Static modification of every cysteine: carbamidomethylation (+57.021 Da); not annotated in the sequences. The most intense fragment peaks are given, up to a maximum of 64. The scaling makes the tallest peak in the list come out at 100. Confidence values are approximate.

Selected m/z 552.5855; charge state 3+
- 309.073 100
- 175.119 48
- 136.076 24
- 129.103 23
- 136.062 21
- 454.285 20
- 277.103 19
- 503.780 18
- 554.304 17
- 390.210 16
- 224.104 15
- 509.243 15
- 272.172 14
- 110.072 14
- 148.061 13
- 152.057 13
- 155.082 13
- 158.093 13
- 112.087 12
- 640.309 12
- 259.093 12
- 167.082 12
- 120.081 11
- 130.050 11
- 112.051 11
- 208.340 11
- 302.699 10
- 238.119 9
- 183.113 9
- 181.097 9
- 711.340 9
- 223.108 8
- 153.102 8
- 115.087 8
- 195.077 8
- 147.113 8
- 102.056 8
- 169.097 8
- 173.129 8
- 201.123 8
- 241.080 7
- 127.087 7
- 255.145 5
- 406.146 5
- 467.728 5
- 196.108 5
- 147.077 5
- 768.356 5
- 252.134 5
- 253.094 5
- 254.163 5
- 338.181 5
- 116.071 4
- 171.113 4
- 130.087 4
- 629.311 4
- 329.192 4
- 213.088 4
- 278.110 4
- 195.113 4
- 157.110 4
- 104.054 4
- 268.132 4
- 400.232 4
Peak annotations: -
Matches: unidentified
Observed mass: 1654.735 Da

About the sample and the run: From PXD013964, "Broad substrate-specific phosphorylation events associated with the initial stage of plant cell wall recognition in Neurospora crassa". Organism of origin: Neurospora crassa. Instrument: Q Exactive.